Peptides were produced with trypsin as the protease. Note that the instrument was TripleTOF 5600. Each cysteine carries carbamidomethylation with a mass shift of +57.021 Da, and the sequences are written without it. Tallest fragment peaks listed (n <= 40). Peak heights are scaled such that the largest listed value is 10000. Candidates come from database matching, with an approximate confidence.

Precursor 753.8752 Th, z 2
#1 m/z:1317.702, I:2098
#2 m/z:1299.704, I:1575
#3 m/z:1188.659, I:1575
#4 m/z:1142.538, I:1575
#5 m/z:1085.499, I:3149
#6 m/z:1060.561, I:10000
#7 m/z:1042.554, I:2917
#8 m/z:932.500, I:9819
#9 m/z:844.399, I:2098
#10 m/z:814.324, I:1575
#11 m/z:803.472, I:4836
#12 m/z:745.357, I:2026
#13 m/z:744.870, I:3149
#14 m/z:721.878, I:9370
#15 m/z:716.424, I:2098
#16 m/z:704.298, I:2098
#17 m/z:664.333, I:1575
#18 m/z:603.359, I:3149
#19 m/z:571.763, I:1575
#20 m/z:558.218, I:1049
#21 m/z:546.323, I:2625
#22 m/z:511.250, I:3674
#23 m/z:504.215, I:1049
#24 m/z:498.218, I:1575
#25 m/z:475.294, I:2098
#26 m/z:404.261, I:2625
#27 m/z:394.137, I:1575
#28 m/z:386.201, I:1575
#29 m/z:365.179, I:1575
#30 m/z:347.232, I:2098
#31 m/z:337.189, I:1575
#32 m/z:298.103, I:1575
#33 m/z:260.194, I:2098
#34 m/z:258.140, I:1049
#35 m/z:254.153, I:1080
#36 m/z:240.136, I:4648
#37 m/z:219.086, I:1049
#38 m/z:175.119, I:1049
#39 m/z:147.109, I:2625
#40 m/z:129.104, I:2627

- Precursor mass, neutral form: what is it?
  The value is 1505.736 Da, the product of (m/z − 1.00728) and 2.

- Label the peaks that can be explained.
  260.194 y2 | 347.232 y3 | 475.294 y5 | 546.323 y6 | 716.424 y8 | 803.472 y9 | 932.500 y10 | 1060.561 y11 | 1188.659 y12 | 1317.702 y13 | 704.298 b5 | 129.104 y1-H2O | 1042.554 y11-H2O | 1299.704 y13-H2O | 511.250 b4-CH4SO | 558.218 b4-NH3 | 1085.499 b10-H2O | 571.763 b11-H2O++ | 721.878 precursor-CH4SO++ | 744.870 precursor-H2O++ | 745.357 precursor-NH3++ | 386.201 int. EKQ

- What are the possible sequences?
  1) [Acetyl]-M[Oxidation]EKQESLGAAGSLK (0.99)

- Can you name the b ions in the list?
  b5.